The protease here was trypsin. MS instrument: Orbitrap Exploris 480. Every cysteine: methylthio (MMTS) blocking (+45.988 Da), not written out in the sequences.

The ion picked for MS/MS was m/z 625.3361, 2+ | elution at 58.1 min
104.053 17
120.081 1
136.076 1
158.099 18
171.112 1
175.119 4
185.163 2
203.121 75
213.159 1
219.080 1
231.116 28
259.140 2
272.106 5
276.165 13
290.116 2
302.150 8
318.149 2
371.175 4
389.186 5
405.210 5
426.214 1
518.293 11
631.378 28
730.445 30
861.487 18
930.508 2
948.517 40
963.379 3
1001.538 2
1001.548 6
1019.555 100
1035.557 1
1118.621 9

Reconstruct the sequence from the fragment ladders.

In neutral form, the 2+ precursor at m/z 625.3361 has a mass of 1248.658 Da.

Starting from water plus a proton (19.018), the y series reads from the C-terminus:
y1 175.119: +156.101 = R
y2 276.165: +101.046 = T
y3 405.210: +129.045 = E
y4 518.293: +113.083 = L/I
y5 631.378: +113.085 = L/I
y6 730.445: +99.067 = V
y7 861.487: +131.042 = M
y8 948.517: +87.030 = S
y9 1019.555: +71.038 = A
y10 1118.621: +99.066 = V
End of the y ladder to MH+: 131.04 = M

The b ions, taken from the N-terminus, build up from a proton (1.007):
b2 231.116: +230.109 = perhaps E + T, or M + V (order unknown)
b3 302.150: +71.034 = A
b4 389.186: +87.036 = S

The peptide in the match is MVASMVLLETR, at 1248.657 Da by calculation. The steps do not tell L from I, so the letters chosen there are not shown by the ladders.

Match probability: 99%
What each peak is:
- 175.119: y1
- 276.165: y2
- 405.210: y3
- 518.293: y4
- 631.378: y5
- 730.445: y6
- 861.487: y7
- 948.517: y8
- 1019.555: y9
- 1118.621: y10
- 231.116: b2
- 302.150: b3
- 389.186: b4
- 259.140: y2-NH3
- 930.508: y8-H2O
- 1001.548: y9-H2O
- 371.175: b4-H2O
- 203.121: a2
- 171.112: internal VA
- 185.163: internal VL-CO
- 213.159: internal VL
- 219.080: internal SM
- 272.106: internal ASM-H2O
- 290.116: internal ASM
- 318.149: internal SMV
- 104.053: imm(M)